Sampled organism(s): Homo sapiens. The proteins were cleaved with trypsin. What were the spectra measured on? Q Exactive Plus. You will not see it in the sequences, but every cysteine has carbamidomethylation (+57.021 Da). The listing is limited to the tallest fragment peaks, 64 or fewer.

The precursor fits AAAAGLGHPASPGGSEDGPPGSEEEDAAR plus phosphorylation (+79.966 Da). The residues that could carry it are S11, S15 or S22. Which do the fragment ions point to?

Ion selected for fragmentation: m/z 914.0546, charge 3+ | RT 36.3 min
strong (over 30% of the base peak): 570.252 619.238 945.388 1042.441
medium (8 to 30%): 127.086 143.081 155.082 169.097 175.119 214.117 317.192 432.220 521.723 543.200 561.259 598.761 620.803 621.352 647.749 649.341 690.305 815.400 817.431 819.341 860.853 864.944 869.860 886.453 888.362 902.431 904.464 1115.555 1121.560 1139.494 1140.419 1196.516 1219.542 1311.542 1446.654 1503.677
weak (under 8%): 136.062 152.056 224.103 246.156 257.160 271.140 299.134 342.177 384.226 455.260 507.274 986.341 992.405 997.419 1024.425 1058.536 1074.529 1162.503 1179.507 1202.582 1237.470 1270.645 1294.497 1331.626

The peptide is AAAAGLGHPASPGGSEDGPPGS[Phospho]EEEDAAR; the site is S22. When tested against y11^2+ at 619.238, y10 at 1140.419 and b18 at 1503.677, the placement at S22 holds and the placement at S15 does not. S22, not S11, is consistent with y11^2+ at 619.238, b11 at 904.464 and b18 at 1503.677.

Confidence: 99%
Identified fragments:
m/z 570.252: y11-98^2+
m/z 619.238: y11^2+
m/z 1042.441: y10-98
m/z 945.388: y9-98
m/z 1503.677: b18
m/z 904.464: b11
m/z 649.341: b8
m/z 1196.516: y12-98
m/z 317.192: y3
m/z 521.723: y10-98^2+
m/z 1140.419: y10
m/z 214.117: b3
m/z 1139.494: y11-98
m/z 598.761: y12-98^2+
m/z 886.453: b11-18
m/z 869.860: y18-98^2+
m/z 143.081: b2
m/z 561.259: y5
m/z 1446.654: b17
m/z 690.305: y6
m/z 647.749: y12^2+
m/z 888.362: y8-98
m/z 155.082: internal PG
m/z 819.341: y7
m/z 175.119: y1
m/z 817.431: b10
m/z 432.220: y4
m/z 127.086: internal PG-28
m/z 1311.542: y13-98
m/z 543.200: internal PGGSED
m/z 1115.555: b14
m/z 169.097: internal PA
m/z 1179.507: y25-98^2+
m/z 1294.497: y12
m/z 1331.626: b16
m/z 1202.582: b15
m/z 246.156: y2
m/z 997.419: y21-98^2+
m/z 986.341: y8
m/z 1058.536: b13
m/z 1237.470: y11
m/z 342.177: b5
m/z 271.140: internal AAAG
m/z 299.134: internal SPGG
m/z 455.260: b6